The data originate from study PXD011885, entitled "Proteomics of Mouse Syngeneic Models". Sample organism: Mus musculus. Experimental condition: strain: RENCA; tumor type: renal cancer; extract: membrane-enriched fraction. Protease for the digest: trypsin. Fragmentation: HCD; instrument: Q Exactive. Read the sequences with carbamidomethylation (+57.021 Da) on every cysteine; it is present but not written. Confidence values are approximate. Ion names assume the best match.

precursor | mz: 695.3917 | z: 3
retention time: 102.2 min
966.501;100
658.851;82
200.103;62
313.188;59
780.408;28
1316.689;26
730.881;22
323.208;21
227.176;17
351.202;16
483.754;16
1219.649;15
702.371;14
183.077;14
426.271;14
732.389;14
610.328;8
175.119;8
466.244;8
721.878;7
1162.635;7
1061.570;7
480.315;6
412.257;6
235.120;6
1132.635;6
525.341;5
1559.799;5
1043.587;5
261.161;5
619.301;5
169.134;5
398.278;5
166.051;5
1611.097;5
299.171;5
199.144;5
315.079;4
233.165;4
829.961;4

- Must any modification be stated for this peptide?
  No, there is none to report.

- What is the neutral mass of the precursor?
  2083.153 Da, found by subtracting 1.00728 from the m/z and multiplying the difference by 3.

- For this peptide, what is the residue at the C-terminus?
  Arginine, R.

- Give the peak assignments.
  y1 (175.119) | y5 (619.301) | y6 (732.389) | y8 (966.501) | y8 2+ (483.754) | y10 (1162.635) | y11 (1219.649) | y11 2+ (610.328) | y12 (1316.689) | y12 2+ (658.851) | y13 2+ (702.371) | y14 2+ (730.881) | y15 (1559.799) | y15 2+ (780.408) | b2 (200.103) | b3 (313.188) | b4 (426.271) | b5 (525.341) | y14-H2O 2+ (721.878) | b2-NH3 (183.077) | a4 (398.278) | VV internal (199.144) | LL internal (227.176) | PH internal (235.120) | PGPV internal (351.202)

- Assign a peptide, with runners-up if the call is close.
  - AQLLVVGSPGPVPHLELSDR (firm)

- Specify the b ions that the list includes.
  b2, b3, b4 and b5.

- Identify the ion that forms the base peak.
  The peak at m/z 966.501 is y8: the last 8 residues (PHLELSDR), charge 1+.

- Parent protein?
  Neural cell adhesion molecule L1 (L1cam, P11627), residues 603 to 622.